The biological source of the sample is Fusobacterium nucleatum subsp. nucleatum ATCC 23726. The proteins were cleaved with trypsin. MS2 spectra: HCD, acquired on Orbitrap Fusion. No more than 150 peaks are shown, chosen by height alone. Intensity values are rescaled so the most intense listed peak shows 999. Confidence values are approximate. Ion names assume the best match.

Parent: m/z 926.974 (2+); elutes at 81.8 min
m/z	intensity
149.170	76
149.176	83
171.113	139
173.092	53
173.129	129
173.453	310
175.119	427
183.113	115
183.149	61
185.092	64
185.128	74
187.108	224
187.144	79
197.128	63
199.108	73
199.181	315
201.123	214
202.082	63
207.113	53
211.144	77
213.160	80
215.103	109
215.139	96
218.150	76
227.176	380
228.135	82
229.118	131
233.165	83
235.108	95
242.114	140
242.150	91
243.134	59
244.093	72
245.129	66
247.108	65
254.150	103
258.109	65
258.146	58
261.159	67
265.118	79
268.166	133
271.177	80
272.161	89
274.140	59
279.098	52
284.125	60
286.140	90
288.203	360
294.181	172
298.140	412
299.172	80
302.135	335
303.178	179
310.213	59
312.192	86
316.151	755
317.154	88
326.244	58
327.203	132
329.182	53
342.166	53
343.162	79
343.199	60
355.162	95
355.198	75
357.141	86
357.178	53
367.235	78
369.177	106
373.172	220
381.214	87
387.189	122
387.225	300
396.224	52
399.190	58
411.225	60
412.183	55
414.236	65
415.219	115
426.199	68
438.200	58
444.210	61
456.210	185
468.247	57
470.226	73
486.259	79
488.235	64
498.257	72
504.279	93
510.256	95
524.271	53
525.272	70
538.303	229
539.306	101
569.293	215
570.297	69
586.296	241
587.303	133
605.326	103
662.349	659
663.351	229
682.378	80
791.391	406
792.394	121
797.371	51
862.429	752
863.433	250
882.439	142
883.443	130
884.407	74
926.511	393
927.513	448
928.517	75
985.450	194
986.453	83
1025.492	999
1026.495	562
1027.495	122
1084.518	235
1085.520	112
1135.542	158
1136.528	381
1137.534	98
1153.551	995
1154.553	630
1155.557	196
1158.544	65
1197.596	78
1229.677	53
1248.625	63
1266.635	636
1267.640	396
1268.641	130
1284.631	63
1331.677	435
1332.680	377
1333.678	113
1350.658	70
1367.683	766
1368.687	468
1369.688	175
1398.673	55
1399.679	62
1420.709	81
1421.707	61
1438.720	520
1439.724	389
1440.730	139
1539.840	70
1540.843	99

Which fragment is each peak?
171.113 (int VA) | 173.092 (int AT) | 173.129 (a2) | 175.119 (y1) | 183.113 (b2-H2O) | 187.108 (int DV-CO) | 187.144 (int TL-CO) | 197.128 (int TL-H2O) | 201.123 (b2) | 207.113 (int YA-CO) | 215.103 (int DV) | 215.139 (int TL) | 235.108 (int YA) | 242.150 (int LQ) | 243.134 (int EI) | 254.150 (int VAT-H2O) | 258.109 (int AEG) | 271.177 (y2-NH3) | 272.161 (int VAT) | 284.125 (int SDV-H2O) | 286.140 (int DVA) | 288.203 (y2) | 298.140 (b3-H2O) | 302.135 (int SDV) | 316.151 (b3) | 317.154 (b3 M+1) | 343.199 (int TLQ) | 373.172 (int SDVA) | 387.189 (int DVAT) | 387.225 (a4) | 414.236 (int ATLQ) | 415.219 (b4) | 468.247 (b5-H2O) | 486.259 (b5) | 504.279 (y4) | 569.293 (b6-H2O) | 570.297 (b6-H2O M+1) | 605.326 (y5) | 662.349 (y6) | 663.351 (y6 M+1) | 682.378 (b7-H2O) | 791.391 (y7) | 792.394 (y7 M+1) | 862.429 (y8) | 863.433 (y8 M+1) | 1025.492 (y9) | 1026.495 (y9 M+1) | 1027.495 (y9 M+2) | 1135.542 (y10-H2O) | 1136.528 (y10-NH3) | 1137.534 (y10-NH3 M+1) | 1153.551 (y10) | 1154.553 (y10 M+1) | 1155.557 (y10 M+2) | 1266.635 (y11) | 1267.640 (y11 M+1) | 1268.641 (y11 M+2) | 1350.658 (y12-NH3) | 1367.683 (y12) | 1368.687 (y12 M+1) | 1369.688 (y12 M+2) | 1420.709 (y13-H2O) | 1421.707 (y13-H2O M+1) | 1438.720 (y13) | 1439.724 (y13 M+1) | 1440.730 (y13 M+2)

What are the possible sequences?
LSDVATLQYAEGTSEIR [good]

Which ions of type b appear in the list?
b2, b3, b4 and b5.

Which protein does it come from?
RND transporter, HAE1/HME family, permease protein (HMPREF0397_1742, D5REV7), residues 768 to 784.

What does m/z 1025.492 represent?
Assignment for m/z 1025.492: y9, i.e. the last 9 residues (YAEGTSEIR), charge 1+.

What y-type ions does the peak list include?
y1, y2, y4, y5, y6, y7, y8, y9, y10, y11, y12 and y13.